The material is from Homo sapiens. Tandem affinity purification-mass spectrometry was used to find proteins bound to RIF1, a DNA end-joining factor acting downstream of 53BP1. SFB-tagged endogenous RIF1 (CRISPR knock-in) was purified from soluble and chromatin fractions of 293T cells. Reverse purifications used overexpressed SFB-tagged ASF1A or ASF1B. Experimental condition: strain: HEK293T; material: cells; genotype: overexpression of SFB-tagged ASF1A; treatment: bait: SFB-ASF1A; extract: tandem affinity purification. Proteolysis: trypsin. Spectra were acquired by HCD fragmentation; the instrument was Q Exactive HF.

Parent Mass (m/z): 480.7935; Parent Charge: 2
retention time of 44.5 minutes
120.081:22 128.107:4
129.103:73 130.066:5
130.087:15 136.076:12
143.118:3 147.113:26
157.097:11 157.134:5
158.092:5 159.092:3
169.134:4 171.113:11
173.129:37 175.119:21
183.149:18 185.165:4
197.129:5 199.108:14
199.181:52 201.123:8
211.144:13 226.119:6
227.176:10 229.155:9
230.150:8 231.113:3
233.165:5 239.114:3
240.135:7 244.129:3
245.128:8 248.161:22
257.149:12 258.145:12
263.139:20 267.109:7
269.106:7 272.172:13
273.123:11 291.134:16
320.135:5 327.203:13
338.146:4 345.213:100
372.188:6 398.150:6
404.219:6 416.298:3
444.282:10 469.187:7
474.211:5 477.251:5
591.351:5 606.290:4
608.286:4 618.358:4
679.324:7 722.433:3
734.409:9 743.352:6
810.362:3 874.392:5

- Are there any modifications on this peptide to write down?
  Yes, this peptide carries methylation on E3.

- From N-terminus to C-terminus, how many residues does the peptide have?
  The peptide is 8 residues long.

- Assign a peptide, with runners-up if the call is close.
  - IIE(+14.02)FVPTK | 0.90

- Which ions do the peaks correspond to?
  y1 = 147.113, y2 = 248.161, y3 = 345.213, y4 = 444.282, y5 = 591.351, y6 = 734.409, b2 = 227.176, y1-H2O = 129.103, y1-NH3 = 130.087, y2-H2O = 230.150, y3-H2O = 327.203, a2 = 199.181, internal-IE(+14.02)F = 404.219, immonium F = 120.081